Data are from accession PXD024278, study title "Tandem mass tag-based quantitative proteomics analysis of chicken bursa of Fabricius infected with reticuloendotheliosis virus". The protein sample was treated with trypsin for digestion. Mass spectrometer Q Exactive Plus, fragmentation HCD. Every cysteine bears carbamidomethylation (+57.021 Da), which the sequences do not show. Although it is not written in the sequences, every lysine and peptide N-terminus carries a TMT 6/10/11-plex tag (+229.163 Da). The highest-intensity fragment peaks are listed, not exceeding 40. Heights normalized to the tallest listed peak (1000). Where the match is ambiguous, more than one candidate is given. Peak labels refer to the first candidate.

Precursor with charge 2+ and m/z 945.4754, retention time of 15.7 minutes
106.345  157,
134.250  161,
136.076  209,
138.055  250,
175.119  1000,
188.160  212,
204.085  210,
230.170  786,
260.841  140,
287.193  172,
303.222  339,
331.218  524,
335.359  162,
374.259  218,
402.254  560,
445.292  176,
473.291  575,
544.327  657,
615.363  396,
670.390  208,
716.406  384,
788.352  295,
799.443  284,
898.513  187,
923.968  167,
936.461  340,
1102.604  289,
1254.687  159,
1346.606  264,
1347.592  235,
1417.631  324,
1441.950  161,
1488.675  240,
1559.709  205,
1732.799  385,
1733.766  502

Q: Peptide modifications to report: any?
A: No.

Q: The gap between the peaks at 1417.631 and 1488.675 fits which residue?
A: Gap 71.044: alanine (A), residue mass 71.037.

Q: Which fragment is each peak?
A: 136.08 is immonium Y, 175.12 is y1+, 230.17 is tag ion, 303.22 is a1+, 331.22 is b1+, 374.26 is a2+, 402.25 is b2+, 445.29 is a3+, 473.29 is b3+, 544.33 is b4+, 615.36 is b5+, 716.41 is b6+, 788.35 is y6+, 799.44 is b7-H2O+, 898.51 is b8-H2O+, 936.46 is precursor-H2O++, 1102.60 is b10+, 1346.61 is y12+, 1417.63 is y13+, 1488.68 is y14+, 1559.71 is y15+

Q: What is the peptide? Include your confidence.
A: TAAAATTVGEAYTYDR, confident, 99%

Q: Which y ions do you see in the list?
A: y1, y6, y12, y13, y14 and y15.

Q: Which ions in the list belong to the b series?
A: b1, b2, b3, b4, b5, b6 and b10.